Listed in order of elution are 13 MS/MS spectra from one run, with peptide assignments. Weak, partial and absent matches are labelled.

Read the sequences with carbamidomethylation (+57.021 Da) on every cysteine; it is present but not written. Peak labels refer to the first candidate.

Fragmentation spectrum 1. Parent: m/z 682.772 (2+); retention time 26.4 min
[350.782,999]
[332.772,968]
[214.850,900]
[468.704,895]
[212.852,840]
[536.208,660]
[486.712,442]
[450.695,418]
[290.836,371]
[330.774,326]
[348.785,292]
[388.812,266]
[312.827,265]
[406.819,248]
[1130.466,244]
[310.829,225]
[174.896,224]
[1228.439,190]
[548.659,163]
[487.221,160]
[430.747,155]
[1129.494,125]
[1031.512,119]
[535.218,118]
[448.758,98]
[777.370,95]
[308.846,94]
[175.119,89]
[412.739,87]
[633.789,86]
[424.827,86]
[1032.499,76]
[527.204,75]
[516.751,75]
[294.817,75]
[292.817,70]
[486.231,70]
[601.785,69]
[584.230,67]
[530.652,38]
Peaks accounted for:
* 175.119 = y1
* 516.751 = y9-H3PO4 2+
* 633.789 = precursor-H3PO4 2+
* 777.370 = y6
* 1032.499 = y9-H3PO4
* 1130.466 = y9
Suggested sequence: SM[Oxidation]SS[Phospho]VTEDKER
Posterior probability: 55%
Close rivals: SM[Oxidation]S[Phospho]SVTEDKER (25%)
The fragments leave the site open.
Protein's organism: Homo sapiens
Measured neutral mass: 1363.529 Da

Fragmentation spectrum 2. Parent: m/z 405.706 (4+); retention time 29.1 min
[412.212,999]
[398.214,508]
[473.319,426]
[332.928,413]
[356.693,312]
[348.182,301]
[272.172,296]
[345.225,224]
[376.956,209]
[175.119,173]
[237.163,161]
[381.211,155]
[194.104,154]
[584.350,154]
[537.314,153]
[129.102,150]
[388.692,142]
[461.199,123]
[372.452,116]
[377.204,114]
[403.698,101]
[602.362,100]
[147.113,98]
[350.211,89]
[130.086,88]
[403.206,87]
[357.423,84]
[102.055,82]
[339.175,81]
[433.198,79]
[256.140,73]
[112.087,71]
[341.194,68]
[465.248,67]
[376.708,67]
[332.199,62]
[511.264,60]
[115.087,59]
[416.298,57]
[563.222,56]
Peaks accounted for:
* 102.055 = E immonium
* 112.087 = R-NH3 immonium
* 129.102 = y1-H2O
* 130.086 = y1-NH3
* 147.113 = y1
* 237.163 = y4 2+
* 256.140 = b4-H3PO4 2+
* 341.194 = int. RPS
* 348.182 = b6-H3PO4 2+
* 350.211 = y6 2+
* 381.211 = precursor-H3PO4 4+
* 412.212 = b7-H3PO4 2+
* 416.298 = y3
* 461.199 = b7 2+
* 473.319 = y4
* 584.350 = y5-H2O
* 602.362 = y5
Suggested sequence: S[Phospho]RERPSQPEGLRK
Posterior probability: 90%
Close rivals: SRERPS[Phospho]QPEGLRK (10%)
The fragments leave the site open.
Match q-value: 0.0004
Protein's organism: Homo sapiens
Measured neutral mass: 1618.795 Da
Order not fixed by the main ion series: S1-Q7, L11-R12

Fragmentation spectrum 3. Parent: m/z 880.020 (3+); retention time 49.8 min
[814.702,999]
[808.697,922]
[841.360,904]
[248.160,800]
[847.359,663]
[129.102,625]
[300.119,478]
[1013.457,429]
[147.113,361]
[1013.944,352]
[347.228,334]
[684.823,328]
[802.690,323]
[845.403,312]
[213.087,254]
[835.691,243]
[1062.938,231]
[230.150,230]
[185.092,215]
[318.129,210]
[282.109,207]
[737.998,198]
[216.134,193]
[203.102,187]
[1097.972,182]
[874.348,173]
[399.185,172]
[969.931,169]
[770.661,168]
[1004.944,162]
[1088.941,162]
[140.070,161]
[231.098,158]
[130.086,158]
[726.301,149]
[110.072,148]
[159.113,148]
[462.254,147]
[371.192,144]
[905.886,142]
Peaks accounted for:
* 110.072 = H immonium
* 129.102 = y1-H2O
* 130.086 = y1-NH3
* 147.113 = y1
* 203.102 = a2
* 213.087 = b2-H2O
* 230.150 = y2-H2O
* 231.098 = b2
* 248.160 = y2
* 300.119 = b3-H2O
* 318.129 = b3
* 347.228 = y3
* 399.185 = b4-H2O
* 462.254 = y4
* 684.823 = y12-H3PO4 2+
* 845.403 = y8-H3PO4
* 847.359 = precursor-H3PO4 3+
* 874.348 = precursor-NH3 3+
Suggested sequence: ETSVS[Phospho]KEDTDHEEKAS[Phospho]NEDVTK
Posterior probability: 50%
Close rivals: ETSVSKEDT[Phospho]DHEEKAS[Phospho]NEDVTK (30%); ETS[Phospho]VSKEDTDHEEKAS[Phospho]NEDVTK (5%)
The fragments leave the site open.
Protein's organism: Homo sapiens
Measured neutral mass: 2637.038 Da

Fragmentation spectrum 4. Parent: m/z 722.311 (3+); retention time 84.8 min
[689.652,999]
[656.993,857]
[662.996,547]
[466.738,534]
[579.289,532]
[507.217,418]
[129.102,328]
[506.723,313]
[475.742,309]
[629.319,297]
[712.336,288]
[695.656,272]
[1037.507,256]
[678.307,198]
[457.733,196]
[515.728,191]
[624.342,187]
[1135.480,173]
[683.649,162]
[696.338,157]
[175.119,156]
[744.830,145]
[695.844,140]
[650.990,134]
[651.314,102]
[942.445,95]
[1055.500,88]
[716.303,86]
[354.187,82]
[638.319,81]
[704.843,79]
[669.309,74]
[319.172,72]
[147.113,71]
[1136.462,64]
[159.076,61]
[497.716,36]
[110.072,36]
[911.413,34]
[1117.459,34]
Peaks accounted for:
* 159.076 = b2
* 175.119 = y1
* 319.172 = y3
* 466.738 = y8-H3PO4 2+
* 506.723 = y8-H2O 2+
* 507.217 = y8-NH3 2+
* 515.728 = y8 2+
* 579.289 = y5
* 629.319 = y11-H3PO4 2+
* 669.309 = y11-H2O 2+
* 678.307 = y11 2+
* 689.652 = precursor-H3PO4 3+
* 712.336 = b8-H3PO4
* 716.303 = precursor-H2O 3+
* 744.830 = b14-H3PO4 2+
* 1037.507 = b11-H3PO4
* 1117.459 = b11-H2O
* 1135.480 = b11
Suggested sequence: ASSSGPRS[Phospho]PLDQRS[Phospho]PYGSR
Posterior probability: 75%
Close rivals: ASS[Phospho]SGPRSPLDQRS[Phospho]PYGSR (5%); ASSS[Phospho]GPRSPLDQRS[Phospho]PYGSR (5%)
The fragments leave the site open.
Protein's organism: Homo sapiens
Measured neutral mass: 2163.911 Da

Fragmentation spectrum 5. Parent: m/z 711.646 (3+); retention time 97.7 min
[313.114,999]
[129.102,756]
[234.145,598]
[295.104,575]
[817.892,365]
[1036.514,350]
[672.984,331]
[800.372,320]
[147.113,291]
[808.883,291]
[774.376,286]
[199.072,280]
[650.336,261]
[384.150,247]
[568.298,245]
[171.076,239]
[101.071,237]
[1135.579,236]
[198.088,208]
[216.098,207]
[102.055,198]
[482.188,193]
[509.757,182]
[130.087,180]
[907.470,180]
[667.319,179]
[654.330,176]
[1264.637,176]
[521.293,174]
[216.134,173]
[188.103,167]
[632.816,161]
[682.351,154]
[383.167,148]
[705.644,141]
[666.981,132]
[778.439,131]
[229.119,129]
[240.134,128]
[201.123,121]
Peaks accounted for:
* 101.071 = a1
* 102.055 = E immonium
* 129.102 = y1-H2O
* 130.087 = y1-NH3
* 147.113 = y1
* 188.103 = a2
* 198.088 = b2-H2O
* 199.072 = b2-NH3
* 201.123 = int. VE-CO
* 216.098 = b2
* 216.134 = y2-H2O
* 229.119 = int. VE
* 234.145 = y2
* 313.114 = b3-NH3
* 383.167 = b4-H2O
* 384.150 = b4-NH3
* 509.757 = y9-H2O 2+
* 521.293 = y5
* 568.298 = y10 2+
* 632.816 = y11 2+
* 650.336 = y6
* 682.351 = y12 2+
* 705.644 = precursor-H2O 3+
* 774.376 = y14-H3PO4 2+
* 778.439 = y7
* 817.892 = y15-H3PO4 2+
* 907.470 = y8
* 1036.514 = y9
* 1135.579 = y10
* 1264.637 = y11
Suggested sequence: QSNASS[Phospho]DVEVEEKETSVSK
Posterior probability: 90%
Close rivals: QSNAS[Phospho]SDVEVEEKETSVSK (5%)
The fragments leave the site open.
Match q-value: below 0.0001
Protein's organism: Homo sapiens
Measured neutral mass: 2131.916 Da
Order not fixed by the main ion series: Q1-S2, N3-D7, T15-V17

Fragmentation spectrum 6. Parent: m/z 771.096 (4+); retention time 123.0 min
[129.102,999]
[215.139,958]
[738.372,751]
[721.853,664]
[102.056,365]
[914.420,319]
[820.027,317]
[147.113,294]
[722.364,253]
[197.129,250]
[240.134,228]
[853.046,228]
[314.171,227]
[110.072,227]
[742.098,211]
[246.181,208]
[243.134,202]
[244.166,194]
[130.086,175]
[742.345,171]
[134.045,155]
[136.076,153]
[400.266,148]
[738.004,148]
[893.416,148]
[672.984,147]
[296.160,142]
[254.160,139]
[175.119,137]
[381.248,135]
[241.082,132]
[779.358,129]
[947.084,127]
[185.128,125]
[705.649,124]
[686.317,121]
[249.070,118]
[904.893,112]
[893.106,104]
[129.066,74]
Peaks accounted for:
* 102.056 = a1
* 110.072 = H immonium
* 129.102 = y1-H2O
* 130.086 = y1-NH3
* 147.113 = y1
* 215.139 = a2
* 243.134 = b2
* 246.181 = y2
* 296.160 = b3-H2O
* 314.171 = b3
* 779.358 = y6
* 904.893 = y14 2+
* 947.084 = y23 3+
Suggested sequence: EIAIVHS[Phospho]DAEKEQEEEEQKQEM[Oxidation]EVK
Posterior probability: 90%
Close rivals: nothing close
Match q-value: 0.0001
Protein's organism: Homo sapiens
Measured neutral mass: 3080.355 Da
Order not fixed by the main ion series: E1-I2, I4-K11, E12-K19, Q20-E23

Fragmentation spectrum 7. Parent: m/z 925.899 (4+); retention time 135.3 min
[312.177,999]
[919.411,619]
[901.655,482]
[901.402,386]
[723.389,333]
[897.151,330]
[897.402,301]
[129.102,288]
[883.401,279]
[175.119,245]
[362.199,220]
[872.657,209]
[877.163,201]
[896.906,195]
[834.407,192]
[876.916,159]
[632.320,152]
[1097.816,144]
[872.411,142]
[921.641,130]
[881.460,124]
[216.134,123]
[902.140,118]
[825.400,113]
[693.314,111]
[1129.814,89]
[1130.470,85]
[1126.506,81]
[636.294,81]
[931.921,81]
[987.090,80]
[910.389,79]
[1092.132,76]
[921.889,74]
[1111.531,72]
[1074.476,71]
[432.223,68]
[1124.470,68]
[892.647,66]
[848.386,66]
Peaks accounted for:
* 175.119 = y1
* 216.134 = b2
* 312.177 = y2
* 362.199 = y6 2+
* 432.223 = b4-H3PO4
* 636.294 = b11 2+
* 693.314 = y13 2+
* 723.389 = y6
* 881.460 = y8
* 883.401 = b17-H3PO4 2+
* 901.402 = precursor-H3PO4 4+
* 901.655 = precursor-H3PO4 4+ M+1
* 919.411 = y17 2+
* 921.641 = precursor-NH3 4+
* 921.889 = precursor-NH3 4+ M+1
* 931.921 = b18-H3PO4 2+
* 1092.132 = b31 3+
* 1130.470 = b32 3+
Suggested sequence: KSS[Phospho]FNVSDVARPEAAGS[Phospho]PPEEGGCTEGTPAKDHR
Posterior probability: 40%
Close rivals: KSSFNVS[Phospho]DVARPEAAGS[Phospho]PPEEGGCTEGTPAKDHR (30%); KS[Phospho]SFNVSDVARPEAAGS[Phospho]PPEEGGCTEGTPAKDHR (5%); KSS[Phospho]FNVS[Phospho]DVARPEAAGSPPEEGGCTEGTPAKDHR (5%)
The fragments leave the site open.
Protein's organism: Homo sapiens
Measured neutral mass: 3699.567 Da

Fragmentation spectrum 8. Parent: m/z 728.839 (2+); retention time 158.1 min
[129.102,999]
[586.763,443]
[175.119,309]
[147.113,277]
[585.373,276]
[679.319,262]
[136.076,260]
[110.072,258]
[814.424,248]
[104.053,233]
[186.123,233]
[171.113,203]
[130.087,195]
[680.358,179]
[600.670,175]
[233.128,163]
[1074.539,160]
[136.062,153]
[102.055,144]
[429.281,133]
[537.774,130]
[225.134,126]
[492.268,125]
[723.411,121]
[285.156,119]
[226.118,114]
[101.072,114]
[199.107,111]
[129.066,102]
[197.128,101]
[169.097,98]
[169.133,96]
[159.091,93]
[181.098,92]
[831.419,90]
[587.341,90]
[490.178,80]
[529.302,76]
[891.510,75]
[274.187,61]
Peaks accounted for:
* 136.076 = Y immonium
* 171.113 = b2
* 175.119 = y1
* 274.187 = y2
* 285.156 = b3
* 537.774 = y9-H3PO4 2+
* 585.373 = y5
* 586.763 = y9 2+
* 814.424 = y7-H3PO4
* 1074.539 = y9-H3PO4
Suggested sequence: LGNPYCS[Phospho]PTLVR
Posterior probability: 99%
Close rivals: nothing close
Protein's organism: Homo sapiens
Measured neutral mass: 1455.663 Da
Order not fixed by the main ion series: L1-G2, P4-S7, P8-L10

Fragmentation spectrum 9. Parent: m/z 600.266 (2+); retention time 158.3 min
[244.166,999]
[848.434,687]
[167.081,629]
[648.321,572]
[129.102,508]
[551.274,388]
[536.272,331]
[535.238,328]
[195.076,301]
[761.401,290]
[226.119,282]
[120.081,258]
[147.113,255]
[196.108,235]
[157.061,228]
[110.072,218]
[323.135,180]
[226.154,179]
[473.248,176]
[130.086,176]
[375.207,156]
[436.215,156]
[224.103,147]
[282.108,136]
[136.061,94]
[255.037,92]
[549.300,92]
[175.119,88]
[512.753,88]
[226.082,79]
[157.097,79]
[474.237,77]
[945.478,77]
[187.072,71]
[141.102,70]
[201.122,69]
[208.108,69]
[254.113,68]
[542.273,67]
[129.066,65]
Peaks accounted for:
* 129.102 = y1-H2O
* 130.086 = y1-NH3
* 147.113 = y1
* 157.061 = b2-H3PO4
* 201.122 = int. SI
* 226.154 = y2-H2O
* 244.166 = y2
* 254.113 = b3-H3PO4
* 255.037 = b2
* 375.207 = y3
* 473.248 = y8 2+
* 474.237 = int. SIIC
* 535.238 = y4
* 551.274 = precursor-H3PO4 2+
* 648.321 = y5
* 761.401 = y6
* 848.434 = y7
* 945.478 = y8
Suggested sequence: SS[Phospho]PSIICMPK
Posterior probability: 75%
Close rivals: S[Phospho]SPSIICMPK (25%)
The fragments leave the site open.
Protein's organism: Homo sapiens
Measured neutral mass: 1198.517 Da

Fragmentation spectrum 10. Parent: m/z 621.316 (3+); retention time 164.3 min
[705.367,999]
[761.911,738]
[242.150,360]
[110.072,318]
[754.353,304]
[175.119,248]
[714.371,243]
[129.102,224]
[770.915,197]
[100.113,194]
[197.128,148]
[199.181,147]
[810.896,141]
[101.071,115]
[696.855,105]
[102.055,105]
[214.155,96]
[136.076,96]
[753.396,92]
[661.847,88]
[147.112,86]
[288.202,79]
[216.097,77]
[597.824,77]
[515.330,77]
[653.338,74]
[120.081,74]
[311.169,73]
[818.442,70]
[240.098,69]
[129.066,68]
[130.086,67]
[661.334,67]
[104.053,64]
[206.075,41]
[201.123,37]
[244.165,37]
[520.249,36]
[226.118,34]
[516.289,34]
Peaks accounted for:
* 101.071 = a2
* 129.066 = b2
* 136.076 = Y immonium
* 175.119 = y1
* 201.123 = int. IS
* 214.155 = a3
* 216.097 = int. SQ
* 242.150 = b3
* 288.202 = y2
* 515.330 = y4
* 516.289 = y8-H3PO4 2+
* 597.824 = y9-H3PO4 2+
* 661.847 = y10-H3PO4 2+
* 705.367 = y11-H3PO4 2+
* 754.353 = y11 2+
* 761.911 = y12-H3PO4 2+
* 810.896 = y12 2+
* 818.442 = y13-H3PO4 2+
Suggested sequence: GAIISQYYNRT[Phospho]VQLR
Posterior probability: 99%
Close rivals: nothing close
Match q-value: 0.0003
Protein's organism: Homo sapiens
Measured neutral mass: 1860.926 Da
Order not fixed by the main ion series: G1-A2, S5-T11, V12-Q13

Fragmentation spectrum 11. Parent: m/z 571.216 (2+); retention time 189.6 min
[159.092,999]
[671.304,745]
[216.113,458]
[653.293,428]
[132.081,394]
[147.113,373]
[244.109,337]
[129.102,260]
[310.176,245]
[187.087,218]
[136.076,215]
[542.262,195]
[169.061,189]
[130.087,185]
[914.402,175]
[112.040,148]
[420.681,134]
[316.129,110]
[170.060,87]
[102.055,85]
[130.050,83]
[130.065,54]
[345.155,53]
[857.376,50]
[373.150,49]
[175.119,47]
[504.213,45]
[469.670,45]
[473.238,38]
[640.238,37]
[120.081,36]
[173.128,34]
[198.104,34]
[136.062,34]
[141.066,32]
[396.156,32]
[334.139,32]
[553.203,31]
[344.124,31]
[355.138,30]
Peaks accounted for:
* 102.055 = a1
* 129.102 = y1-H2O
* 130.050 = b1
* 130.087 = y1-NH3
* 136.076 = Y immonium
* 147.113 = y1
* 159.092 = W immonium
* 169.061 = b2-H2O
* 216.113 = int. GW-CO
* 244.109 = int. GW
* 310.176 = y2
* 316.129 = int. WE
* 345.155 = a3
* 355.138 = b3-H2O
* 373.150 = b3
* 469.670 = y6-NH3 2+
* 473.238 = y3
* 542.262 = y4-H3PO4
* 640.238 = y4
* 671.304 = y5-H3PO4
* 857.376 = y6-H3PO4
* 914.402 = y7-H3PO4
Suggested sequence: [Acetyl]-SGWES[Phospho]YYK
Posterior probability: 99%
Close rivals: nothing close
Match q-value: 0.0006
Protein's organism: Homo sapiens
Measured neutral mass: 1140.417 Da
Order not fixed by the main ion series: G2-W3

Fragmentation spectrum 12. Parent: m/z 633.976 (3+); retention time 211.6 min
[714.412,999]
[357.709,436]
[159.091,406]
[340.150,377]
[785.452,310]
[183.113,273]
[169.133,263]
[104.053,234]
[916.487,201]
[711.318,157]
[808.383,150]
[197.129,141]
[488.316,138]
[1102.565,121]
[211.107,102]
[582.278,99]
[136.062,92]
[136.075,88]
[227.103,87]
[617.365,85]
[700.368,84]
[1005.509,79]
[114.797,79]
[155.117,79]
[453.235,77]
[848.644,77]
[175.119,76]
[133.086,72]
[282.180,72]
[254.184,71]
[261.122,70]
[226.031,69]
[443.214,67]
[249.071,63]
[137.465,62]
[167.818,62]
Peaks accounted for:
* 104.053 = M immonium
* 136.075 = Y immonium
* 159.091 = W immonium
* 175.119 = y1
* 183.113 = b2-H3PO4
* 227.103 = int. PE
* 261.122 = int. PY
* 282.180 = b3-H3PO4
* 357.709 = y6 2+
* 488.316 = y4
* 617.365 = y5
* 700.368 = b7-H3PO4
* 714.412 = y6
* 785.452 = y7
* 916.487 = y8
* 1102.565 = y9
Suggested sequence: S[Phospho]LVGTPYWMAPELISR
Posterior probability: 90%
Close rivals: SLVGT[Phospho]PYWMAPELISR (10%)
The fragments leave the site open.
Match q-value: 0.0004
Protein's organism: Homo sapiens
Measured neutral mass: 1898.906 Da
Order not fixed by the main ion series: S1-Y7, L13-S15

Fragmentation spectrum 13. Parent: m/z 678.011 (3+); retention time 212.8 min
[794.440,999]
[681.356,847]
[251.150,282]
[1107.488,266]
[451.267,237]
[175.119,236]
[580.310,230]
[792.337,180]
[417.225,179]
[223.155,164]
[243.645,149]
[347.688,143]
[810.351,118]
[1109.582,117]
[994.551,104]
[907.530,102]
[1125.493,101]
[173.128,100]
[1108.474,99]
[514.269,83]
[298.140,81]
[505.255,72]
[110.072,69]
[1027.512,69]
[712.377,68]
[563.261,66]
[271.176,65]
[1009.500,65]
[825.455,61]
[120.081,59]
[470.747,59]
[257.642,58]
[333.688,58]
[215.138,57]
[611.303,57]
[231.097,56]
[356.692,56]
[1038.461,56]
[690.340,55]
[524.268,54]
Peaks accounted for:
* 110.072 = H immonium
* 175.119 = y1
* 215.138 = int. TL
* 223.155 = a2
* 231.097 = int. TE
* 251.150 = b2
* 257.642 = b5-H3PO4 2+
* 271.176 = y2-NH3
* 356.692 = b7-H3PO4 2+
* 417.225 = b4-H3PO4
* 451.267 = y3
* 470.747 = b9-H3PO4 2+
* 524.268 = int. PPTLD
* 580.310 = y4
* 611.303 = int. PPTLDS
* 681.356 = y5
* 712.377 = b7-H3PO4
* 792.337 = b7-H2O
* 794.440 = y6
* 810.351 = b7
* 825.455 = b8-H3PO4
* 907.530 = y7
* 994.551 = y8
* 1027.512 = b10-H3PO4
* 1038.461 = b9
* 1107.488 = b10-H2O
* 1109.582 = y9
* 1125.493 = b10
Suggested sequence: HLPS[Phospho]PPTLDSIITEYLR
Posterior probability: 99%
Close rivals: nothing close
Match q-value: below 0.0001
Protein's organism: Homo sapiens
Measured neutral mass: 2031.011 Da
Order not fixed by the main ion series: H1-L2, P3-T7, Y15-L16

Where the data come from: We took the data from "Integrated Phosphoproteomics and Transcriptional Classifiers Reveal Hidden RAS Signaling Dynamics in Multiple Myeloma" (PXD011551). Sample from Homo sapiens. Phosphoproteomics of human multiple myeloma cell lines to study RAS-related signaling. Here two lines, MM.1S and AMO-1, are profiled in three biological replicates each, label-free. Recorded for this sample: health: multiple myeloma; strain: AMO-1; extract: phosphopeptide enrichment (Fe3+-IMAC). The sample was digested using trypsin. Fragment spectra were generated by HCD and measured on Q Exactive Plus.